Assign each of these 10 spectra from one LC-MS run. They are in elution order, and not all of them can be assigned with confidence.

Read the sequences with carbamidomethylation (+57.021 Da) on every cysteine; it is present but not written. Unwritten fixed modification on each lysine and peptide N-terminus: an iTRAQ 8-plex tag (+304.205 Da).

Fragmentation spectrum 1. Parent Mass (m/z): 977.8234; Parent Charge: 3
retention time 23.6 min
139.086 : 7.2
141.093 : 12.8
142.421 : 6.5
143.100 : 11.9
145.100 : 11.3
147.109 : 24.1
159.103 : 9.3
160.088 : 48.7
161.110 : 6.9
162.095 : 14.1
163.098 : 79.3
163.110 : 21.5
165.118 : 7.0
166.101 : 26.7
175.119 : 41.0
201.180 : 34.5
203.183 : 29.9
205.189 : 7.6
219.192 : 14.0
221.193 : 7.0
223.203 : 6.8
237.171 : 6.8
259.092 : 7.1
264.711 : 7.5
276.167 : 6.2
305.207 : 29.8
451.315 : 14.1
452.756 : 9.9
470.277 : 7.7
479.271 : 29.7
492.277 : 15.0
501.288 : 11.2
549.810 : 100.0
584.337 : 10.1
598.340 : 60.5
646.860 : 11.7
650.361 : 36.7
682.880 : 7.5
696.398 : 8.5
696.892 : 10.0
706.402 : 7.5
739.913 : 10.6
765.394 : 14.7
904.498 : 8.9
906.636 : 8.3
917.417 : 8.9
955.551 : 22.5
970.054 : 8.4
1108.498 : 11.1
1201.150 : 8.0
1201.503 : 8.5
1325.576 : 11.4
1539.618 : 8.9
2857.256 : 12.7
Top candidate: GSTRPTPPPPVSQTDNNDDFQVTR via the M+1 peak (confidence 95%)
Peak assignments: 175.119 [y1], 276.167 [y2], 452.756 [b6++], 492.277 [b7-H2O++], 501.288 [b7++], 549.810 [b8++], 598.340 [b9++], 646.860 [b10++], 650.361 [y5], 696.398 [b11++], 706.402 [b4], 739.913 [b12++], 765.394 [y6], 904.498 [b6], 1108.498 [y9]

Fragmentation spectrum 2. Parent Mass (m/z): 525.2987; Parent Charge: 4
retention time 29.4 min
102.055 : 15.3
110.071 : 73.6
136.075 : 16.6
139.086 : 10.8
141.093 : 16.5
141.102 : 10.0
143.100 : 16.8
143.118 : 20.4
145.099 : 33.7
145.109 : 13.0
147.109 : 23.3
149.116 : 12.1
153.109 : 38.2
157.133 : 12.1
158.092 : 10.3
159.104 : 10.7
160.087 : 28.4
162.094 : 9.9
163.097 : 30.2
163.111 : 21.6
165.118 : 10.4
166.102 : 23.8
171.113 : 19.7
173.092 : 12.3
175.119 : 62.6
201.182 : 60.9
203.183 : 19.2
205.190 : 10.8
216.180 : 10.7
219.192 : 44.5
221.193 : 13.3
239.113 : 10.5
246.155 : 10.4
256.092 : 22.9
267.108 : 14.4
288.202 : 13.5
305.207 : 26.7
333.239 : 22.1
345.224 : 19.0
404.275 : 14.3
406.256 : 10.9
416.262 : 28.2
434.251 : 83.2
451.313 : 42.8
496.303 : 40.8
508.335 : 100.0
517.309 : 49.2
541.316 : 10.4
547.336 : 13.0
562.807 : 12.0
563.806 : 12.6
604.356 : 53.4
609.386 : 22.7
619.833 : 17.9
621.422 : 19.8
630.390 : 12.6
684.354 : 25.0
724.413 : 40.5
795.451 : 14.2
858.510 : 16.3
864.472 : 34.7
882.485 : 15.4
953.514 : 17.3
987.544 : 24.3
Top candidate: ELGLGPTHEEVITAVAR via the M+2 peak (confidence 99%)
Peak assignments: 102.055 [immonium E], 110.071 [immonium H], 158.092 [y1-NH3], 175.119 [y1], 246.155 [y2], 345.224 [y3], 406.256 [a1], 416.262 [y4], 434.251 [b1], 517.309 [y5], 547.336 [b2], 562.807 [y10++], 604.356 [b3], 619.833 [b9++], 630.390 [y6], 684.354 [b10++], 858.510 [y8], 987.544 [y9]

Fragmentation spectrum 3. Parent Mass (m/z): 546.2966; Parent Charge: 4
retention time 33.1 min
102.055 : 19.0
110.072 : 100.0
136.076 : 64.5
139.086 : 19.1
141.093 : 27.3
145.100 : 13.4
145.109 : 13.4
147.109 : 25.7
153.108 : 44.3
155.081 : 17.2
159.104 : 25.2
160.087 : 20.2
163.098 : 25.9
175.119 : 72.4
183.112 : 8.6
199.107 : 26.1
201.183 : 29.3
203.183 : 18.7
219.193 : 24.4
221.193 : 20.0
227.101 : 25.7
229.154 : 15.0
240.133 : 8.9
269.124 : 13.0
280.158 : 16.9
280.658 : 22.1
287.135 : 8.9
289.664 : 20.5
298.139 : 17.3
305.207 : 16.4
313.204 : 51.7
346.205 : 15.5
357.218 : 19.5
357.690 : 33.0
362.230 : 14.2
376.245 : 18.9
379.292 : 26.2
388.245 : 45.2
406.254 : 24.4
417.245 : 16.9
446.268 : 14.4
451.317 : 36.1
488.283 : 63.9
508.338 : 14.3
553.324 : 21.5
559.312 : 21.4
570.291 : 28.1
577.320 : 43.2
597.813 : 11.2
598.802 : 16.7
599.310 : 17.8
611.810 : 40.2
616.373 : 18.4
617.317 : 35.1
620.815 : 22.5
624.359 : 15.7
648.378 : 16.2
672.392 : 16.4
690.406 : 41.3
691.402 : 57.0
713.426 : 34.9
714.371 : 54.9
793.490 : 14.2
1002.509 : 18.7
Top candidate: TFAYTNHTLLPEALER via the M+2 peak (confidence 99%)
Peak assignments: 102.055 [immonium E], 110.072 [immonium H], 136.076 [immonium Y], 175.119 [y1], 287.135 [y2-NH3], 298.139 [int. PEA], 357.690 [y6++], 406.254 [b1], 417.245 [y3], 488.283 [y4], 553.324 [b2], 570.291 [b7++], 599.310 [y5-H2O], 611.810 [b8-H2O++], 617.317 [y5], 620.815 [b8++], 624.359 [b3], 714.371 [y6], 1002.509 [b6]

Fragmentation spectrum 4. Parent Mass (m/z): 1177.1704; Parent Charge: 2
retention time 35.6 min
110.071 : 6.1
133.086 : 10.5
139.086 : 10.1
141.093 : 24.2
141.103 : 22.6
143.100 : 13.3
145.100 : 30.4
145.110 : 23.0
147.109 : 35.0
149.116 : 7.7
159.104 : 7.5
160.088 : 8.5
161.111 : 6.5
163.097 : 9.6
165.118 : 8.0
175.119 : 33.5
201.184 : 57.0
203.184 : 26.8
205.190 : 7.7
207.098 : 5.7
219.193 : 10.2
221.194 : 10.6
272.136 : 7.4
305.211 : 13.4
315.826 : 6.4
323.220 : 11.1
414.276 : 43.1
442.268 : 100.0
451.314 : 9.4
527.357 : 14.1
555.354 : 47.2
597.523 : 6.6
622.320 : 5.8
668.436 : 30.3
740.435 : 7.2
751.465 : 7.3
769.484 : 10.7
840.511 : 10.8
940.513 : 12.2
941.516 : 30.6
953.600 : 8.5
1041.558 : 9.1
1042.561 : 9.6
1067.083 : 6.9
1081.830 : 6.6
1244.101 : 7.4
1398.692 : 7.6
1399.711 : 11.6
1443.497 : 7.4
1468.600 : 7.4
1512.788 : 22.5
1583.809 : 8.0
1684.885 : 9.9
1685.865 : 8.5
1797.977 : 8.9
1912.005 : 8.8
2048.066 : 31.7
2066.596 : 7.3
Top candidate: HLLTALVEETPAPTITANR via the M+2 peak (confidence 99%)
Peak assignments: 110.071 [immonium H], 175.119 [y1], 272.136 [y2-NH3], 305.211 [whole tag], 414.276 [a1], 442.268 [b1], 527.357 [a2], 555.354 [b2], 668.436 [b3], 751.465 [b4-H2O], 769.484 [b4], 840.511 [b5], 940.513 [y9], 941.516 [y9 M+1], 953.600 [b6], 1041.558 [y10], 1042.561 [y10 M+1], 1398.692 [y13]

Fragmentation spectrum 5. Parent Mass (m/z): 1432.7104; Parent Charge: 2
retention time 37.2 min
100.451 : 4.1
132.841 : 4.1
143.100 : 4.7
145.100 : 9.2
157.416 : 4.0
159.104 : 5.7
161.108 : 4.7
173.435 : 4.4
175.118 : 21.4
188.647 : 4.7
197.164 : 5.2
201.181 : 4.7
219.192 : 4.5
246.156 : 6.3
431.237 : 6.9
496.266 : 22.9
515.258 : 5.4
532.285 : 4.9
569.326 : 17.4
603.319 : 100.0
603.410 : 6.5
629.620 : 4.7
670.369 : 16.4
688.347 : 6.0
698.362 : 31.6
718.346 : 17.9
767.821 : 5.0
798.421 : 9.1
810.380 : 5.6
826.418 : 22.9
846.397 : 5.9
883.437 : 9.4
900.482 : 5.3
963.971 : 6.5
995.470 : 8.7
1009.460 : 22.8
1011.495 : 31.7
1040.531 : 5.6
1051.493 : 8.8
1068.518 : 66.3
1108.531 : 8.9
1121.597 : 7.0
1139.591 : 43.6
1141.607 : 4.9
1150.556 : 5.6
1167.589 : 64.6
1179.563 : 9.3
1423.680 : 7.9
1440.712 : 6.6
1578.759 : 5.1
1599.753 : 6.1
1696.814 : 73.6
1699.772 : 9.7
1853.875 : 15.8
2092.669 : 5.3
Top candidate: TYEQGQGVPCLFAVYQDATGQAR via the M+1 peak (confidence 99%)
Peak assignments: 175.118 [y1], 246.156 [y2], 431.237 [y4], 515.258 [y5-NH3], 532.285 [y5], 569.326 [b2], 603.319 [y6], 670.369 [a3], 688.347 [int. PCLFAV], 698.362 [b3], 718.346 [y7], 798.421 [a4], 826.418 [b4], 846.397 [y8], 883.437 [b5], 1009.460 [y9], 1011.495 [b6], 1040.531 [a7], 1051.493 [b7-NH3], 1068.518 [b7], 1108.531 [y10], 1139.591 [a8], 1150.556 [b8-NH3], 1167.589 [b8], 1179.563 [y11], 1423.680 [p-NH3++], 1599.753 [y14], 1696.814 [y15]

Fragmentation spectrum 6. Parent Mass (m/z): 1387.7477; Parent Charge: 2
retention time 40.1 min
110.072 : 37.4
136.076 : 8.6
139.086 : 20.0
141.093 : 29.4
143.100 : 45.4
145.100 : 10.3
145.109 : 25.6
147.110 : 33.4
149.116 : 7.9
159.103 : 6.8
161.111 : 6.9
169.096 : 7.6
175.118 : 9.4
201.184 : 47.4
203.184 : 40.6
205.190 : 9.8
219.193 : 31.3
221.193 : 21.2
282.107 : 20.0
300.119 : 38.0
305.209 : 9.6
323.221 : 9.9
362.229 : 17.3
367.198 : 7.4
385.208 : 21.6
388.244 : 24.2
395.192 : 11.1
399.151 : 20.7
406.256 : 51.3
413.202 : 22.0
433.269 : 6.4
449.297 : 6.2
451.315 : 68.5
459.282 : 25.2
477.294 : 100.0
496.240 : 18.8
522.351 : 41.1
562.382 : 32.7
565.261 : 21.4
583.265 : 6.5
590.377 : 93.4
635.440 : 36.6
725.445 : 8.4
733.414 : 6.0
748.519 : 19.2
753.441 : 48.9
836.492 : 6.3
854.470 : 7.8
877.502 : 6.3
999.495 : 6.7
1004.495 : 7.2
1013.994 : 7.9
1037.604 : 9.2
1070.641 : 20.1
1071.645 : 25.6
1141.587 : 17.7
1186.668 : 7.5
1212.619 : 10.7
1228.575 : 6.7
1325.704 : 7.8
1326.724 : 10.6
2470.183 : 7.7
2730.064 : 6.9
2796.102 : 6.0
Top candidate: TAIYTGTEAIFDDGAGHILAK via the M+2 peak (confidence 99%)
Peak assignments: 110.072 [immonium H], 136.076 [immonium Y], 305.209 [whole tag], 406.256 [b1], 449.297 [a2], 451.315 [y1], 459.282 [b2-H2O], 477.294 [b2], 522.351 [y2], 562.382 [a3], 590.377 [b3], 635.440 [y3], 725.445 [a4], 748.519 [y4], 753.441 [b4], 1070.641 [y8], 1071.645 [y8 M+1], 1141.587 [b8], 1212.619 [b9], 1325.704 [b10]

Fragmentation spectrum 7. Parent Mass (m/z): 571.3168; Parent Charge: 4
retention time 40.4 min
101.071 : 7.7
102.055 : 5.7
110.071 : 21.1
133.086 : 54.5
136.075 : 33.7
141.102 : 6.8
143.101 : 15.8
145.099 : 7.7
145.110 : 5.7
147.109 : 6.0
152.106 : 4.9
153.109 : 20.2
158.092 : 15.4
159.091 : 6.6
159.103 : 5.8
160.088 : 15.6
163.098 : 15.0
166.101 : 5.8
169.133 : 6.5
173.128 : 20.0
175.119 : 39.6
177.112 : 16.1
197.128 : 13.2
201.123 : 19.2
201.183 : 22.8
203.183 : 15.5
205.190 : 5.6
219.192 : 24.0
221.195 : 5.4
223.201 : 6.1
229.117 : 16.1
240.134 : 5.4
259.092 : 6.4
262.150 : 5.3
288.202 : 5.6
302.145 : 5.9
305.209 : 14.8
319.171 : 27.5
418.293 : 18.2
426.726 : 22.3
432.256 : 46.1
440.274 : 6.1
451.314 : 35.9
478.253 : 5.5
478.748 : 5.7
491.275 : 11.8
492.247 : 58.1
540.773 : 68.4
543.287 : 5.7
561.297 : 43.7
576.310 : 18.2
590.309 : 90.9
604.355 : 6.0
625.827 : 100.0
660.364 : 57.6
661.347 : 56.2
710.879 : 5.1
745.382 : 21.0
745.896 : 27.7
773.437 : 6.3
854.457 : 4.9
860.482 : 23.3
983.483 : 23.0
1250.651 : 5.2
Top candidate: DRFEMPVAAVSIVELGSR via the M+2 peak (confidence 99%)
Peak assignments: 102.055 [immonium E], 158.092 [y1-NH3], 160.088 [y3++], 169.133 [int. PV-CO], 173.128 [int. SI-CO], 175.119 [y1], 197.128 [int. PV], 201.123 [int. SI], 229.117 [int. VE], 262.150 [y2], 302.145 [y3-NH3], 319.171 [y3], 426.726 [b4++], 432.256 [y4], 492.247 [b5++], 540.773 [b6++], 543.287 [y5-H2O], 561.297 [y5], 590.309 [b7++], 625.827 [b8++], 660.364 [y6], 661.347 [b9++], 710.879 [b10++], 745.382 [b11-H2O++], 860.482 [y8], 983.483 [b5], 1250.651 [b8]

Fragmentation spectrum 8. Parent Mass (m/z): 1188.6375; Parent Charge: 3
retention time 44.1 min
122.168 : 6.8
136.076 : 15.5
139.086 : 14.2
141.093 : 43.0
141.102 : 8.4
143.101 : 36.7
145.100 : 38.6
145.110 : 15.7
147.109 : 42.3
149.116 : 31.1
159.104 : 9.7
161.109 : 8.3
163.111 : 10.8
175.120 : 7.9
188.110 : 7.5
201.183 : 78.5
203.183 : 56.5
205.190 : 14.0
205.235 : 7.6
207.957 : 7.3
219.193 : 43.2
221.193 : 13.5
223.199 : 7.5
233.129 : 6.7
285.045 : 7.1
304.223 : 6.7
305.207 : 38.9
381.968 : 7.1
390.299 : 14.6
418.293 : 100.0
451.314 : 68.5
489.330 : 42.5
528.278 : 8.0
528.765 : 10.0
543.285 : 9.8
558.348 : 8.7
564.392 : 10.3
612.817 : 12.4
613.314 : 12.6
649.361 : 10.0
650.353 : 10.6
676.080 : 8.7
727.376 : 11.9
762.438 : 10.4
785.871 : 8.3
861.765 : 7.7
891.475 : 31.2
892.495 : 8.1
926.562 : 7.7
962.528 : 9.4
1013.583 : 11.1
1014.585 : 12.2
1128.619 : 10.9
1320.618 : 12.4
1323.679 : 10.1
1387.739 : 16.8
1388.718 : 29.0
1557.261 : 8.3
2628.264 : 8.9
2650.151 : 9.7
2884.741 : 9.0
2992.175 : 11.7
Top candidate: LACLEAGADDYFLKPYNSQSFLK via the M+1 peak (confidence 80%) / LACLEAGADDYFLKPYN(deam)SQSFLK (confidence 15%)
Either deamidation, or the instrument picked a heavier isotope.
Peak assignments, assuming the first: 136.076 [immonium Y], 390.299 [a1], 418.293 [b1], 451.314 [y1], 489.330 [b2], 564.392 [y2], 649.361 [b3], 762.438 [b4], 891.475 [b5], 926.562 [y5], 962.528 [b6], 1013.583 [y6], 1014.585 [y6 M+1], 1320.618 [b10], 1387.739 [y9]

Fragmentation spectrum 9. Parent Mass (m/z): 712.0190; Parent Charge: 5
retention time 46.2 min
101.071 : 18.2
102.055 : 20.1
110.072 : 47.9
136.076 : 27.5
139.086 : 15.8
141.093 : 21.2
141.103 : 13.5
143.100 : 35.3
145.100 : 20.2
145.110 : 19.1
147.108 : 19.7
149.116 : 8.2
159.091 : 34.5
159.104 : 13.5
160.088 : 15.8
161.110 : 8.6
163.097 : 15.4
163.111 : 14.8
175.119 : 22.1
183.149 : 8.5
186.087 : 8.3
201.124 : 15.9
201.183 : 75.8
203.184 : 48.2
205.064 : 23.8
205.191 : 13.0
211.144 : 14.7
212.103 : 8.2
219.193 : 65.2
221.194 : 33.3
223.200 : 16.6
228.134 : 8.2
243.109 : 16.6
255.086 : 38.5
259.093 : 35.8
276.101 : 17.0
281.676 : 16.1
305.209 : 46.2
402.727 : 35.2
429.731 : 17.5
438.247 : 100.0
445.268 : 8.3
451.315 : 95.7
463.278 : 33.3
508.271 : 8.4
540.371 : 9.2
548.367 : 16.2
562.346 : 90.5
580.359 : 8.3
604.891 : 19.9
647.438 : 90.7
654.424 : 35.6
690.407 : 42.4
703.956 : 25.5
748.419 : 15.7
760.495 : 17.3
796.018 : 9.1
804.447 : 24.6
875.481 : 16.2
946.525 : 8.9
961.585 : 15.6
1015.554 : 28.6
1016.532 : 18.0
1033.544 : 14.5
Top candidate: SAVQNAASIAGM(ox)VLTTEALVVEKPVK via the M+1 peak (confidence 99%)
Peak assignments: 101.071 [immonium Q], 102.055 [immonium E], 276.101 [int. AGM(ox)], 305.209 [whole tag], 445.268 [b2-H2O], 451.315 [y1], 463.278 [b2], 540.371 [y4++], 562.346 [b3], 604.891 [y5++], 647.438 [y3], 654.424 [y6++], 690.407 [b4], 703.956 [y7++], 760.495 [y8++], 796.018 [y9++], 804.447 [b5], 875.481 [b6], 946.525 [b7], 961.585 [y12++], 1016.532 [b8-NH3], 1033.544 [b8]

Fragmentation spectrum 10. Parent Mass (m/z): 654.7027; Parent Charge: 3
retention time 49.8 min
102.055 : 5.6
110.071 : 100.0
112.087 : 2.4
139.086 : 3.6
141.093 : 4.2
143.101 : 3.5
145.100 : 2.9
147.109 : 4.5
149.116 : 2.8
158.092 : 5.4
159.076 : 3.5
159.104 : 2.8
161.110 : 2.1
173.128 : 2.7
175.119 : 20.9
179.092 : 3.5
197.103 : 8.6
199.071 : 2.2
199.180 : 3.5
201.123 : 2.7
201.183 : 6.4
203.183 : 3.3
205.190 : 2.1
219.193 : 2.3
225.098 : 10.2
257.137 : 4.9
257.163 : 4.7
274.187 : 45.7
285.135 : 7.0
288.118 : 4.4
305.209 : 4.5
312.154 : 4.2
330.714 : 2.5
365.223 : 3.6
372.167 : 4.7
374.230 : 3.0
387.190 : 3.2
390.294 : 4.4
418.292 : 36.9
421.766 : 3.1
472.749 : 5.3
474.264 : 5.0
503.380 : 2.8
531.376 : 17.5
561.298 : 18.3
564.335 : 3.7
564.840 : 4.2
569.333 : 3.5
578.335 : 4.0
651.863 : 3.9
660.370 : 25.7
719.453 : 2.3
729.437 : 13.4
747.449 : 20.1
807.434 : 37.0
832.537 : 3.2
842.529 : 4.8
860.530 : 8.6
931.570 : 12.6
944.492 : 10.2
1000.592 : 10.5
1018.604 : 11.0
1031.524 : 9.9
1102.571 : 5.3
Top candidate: unidentified

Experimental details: The analysed material came from Microcystis aeruginosa. Experimental condition: strain: FACHB-905; material: cells; medium: BG-11 with varied phosphorus; time: 7 days; mixed conditions: phosphorus 5.4 mg/L (2 replicates), 0.054 mg/L (3 replicates), 0 mg/L (3 replicates); fraction: SCX fraction 10. The peptides come from proteins digested with trypsin. How were the spectra acquired? On Q Exactive HF, using HCD.